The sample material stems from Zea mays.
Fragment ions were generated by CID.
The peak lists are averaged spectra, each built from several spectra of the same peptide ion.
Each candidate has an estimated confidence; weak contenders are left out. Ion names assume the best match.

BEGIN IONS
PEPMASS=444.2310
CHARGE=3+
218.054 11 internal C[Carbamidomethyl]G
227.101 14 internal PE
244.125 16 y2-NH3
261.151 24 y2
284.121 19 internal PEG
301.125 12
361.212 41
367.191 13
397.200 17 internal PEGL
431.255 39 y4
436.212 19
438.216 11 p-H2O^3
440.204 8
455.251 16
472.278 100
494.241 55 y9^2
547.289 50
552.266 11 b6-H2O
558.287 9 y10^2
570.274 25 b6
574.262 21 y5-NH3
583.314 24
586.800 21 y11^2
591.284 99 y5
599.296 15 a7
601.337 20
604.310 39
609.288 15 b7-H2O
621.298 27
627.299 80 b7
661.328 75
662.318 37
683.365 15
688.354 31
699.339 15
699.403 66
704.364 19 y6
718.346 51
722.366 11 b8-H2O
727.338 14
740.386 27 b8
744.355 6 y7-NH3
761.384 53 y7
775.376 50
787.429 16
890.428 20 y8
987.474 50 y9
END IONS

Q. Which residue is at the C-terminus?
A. The residue is lysine (K).

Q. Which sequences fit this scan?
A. GTGKPEGLC[Carbamidomethyl]GINK
Confidence in the match: very high
Not ruled out: none close

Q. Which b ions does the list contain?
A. b6, b7 and b8.